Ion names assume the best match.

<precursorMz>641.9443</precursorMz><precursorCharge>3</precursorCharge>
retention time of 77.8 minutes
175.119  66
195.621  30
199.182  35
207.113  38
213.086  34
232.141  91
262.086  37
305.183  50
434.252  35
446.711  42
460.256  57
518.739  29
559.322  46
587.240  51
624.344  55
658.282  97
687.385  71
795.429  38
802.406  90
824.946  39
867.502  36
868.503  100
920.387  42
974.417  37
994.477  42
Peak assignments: 175.119 -> y(1) | 232.141 -> y(2) | 460.256 -> y(4) | 559.322 -> y(5) | 587.240 -> b(5) | 658.282 -> b(6) | 687.385 -> y(7) | 802.406 -> y(8)
Plausible peptides: {"RDAEDAMDAM[Oxidation]DGAVLDGR": "45%", "RDAEDAM[Oxidation]DAMDGAVLDGR": "45%"}
The doubt is over which residue is modified.
Protein: Serine/arginine-rich splicing factor 2 (Srsf2, Q62093); Measured neutral mass: 1922.811 Da

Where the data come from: This one is from Mus musculus. The protein sample was treated with trypsin for digestion. Instrument = Orbitrap Exploris 480; fragmentation = HCD.